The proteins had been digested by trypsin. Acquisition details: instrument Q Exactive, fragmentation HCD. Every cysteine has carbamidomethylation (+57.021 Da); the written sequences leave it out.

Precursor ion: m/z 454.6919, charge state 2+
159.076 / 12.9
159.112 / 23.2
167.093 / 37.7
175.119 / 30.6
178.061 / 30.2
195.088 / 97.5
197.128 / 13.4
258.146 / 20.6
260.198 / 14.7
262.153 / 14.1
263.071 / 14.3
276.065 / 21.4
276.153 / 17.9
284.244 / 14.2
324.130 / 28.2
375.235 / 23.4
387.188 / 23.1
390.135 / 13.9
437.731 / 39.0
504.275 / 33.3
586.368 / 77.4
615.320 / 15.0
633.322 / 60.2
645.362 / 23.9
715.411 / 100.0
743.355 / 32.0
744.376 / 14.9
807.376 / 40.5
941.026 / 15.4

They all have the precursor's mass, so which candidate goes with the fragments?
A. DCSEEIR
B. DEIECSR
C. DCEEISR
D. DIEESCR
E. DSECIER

The answer is C. Matching the b and y ions to the spectrum gives 3 for A, 2 for B, 6 for C, 1 for D and 1 for E.

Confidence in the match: 99%
Ions assigned:
175.12: y1
262.15: y2
276.07: b2
375.24: y3
504.28: y4
633.32: y5